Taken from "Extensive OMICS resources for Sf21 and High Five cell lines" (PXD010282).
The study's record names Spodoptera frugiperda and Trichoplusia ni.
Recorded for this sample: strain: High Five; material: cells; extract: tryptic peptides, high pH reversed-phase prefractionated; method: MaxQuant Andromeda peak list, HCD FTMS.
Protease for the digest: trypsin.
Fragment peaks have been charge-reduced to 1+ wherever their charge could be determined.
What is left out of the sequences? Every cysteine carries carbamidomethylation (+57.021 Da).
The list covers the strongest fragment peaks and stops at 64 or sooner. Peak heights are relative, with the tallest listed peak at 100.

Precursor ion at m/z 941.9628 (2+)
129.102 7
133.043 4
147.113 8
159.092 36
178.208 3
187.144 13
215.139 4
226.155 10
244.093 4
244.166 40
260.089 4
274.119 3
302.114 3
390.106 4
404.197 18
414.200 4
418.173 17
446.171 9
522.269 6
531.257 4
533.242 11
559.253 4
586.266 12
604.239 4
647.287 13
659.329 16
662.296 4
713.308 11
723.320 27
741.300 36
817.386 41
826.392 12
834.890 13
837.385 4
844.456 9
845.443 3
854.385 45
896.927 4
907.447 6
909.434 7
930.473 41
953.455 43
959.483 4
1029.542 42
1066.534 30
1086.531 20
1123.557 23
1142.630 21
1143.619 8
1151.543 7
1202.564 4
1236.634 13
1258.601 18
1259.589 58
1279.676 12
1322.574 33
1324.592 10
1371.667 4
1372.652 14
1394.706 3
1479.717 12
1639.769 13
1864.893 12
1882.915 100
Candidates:
#1 TLNCDHLVIGINECPK	confident
Theoretical neutral mass: 1881.9077 Da | Cleavages seen: 13 of 15 | Measured neutral mass: 1881.911 Da | Residues whose order the peaks leave open: T1-L2, N3-C4
Fragment annotation: 129.102 (y1-H2O) | 133.043 (imm C(cam)) | 147.113 (y1) | 187.144 (a2) | 215.139 (b2) | 226.155 (y2-H2O) | 244.093 (int. NE) | 244.166 (y2) | 390.106 (int. NCD) | 404.197 (y3) | 414.200 (int. GINE) | 533.242 (y4) | 604.239 (b5) | 647.287 (y5) | 713.308 (a6) | 741.300 (b6) | 817.386 (y7) | 826.392 (y14-NH3 2+) | 834.890 (y14 2+) | 854.385 (b7) | 930.473 (y8) | 953.455 (b8) | 1029.542 (y9) | 1066.534 (b9) | 1123.557 (b10) | 1142.630 (y10) | 1236.634 (b11) | 1279.676 (y11) | 1394.706 (y12) | 1479.717 (b13) | 1639.769 (b14) | 1882.915 (precursor)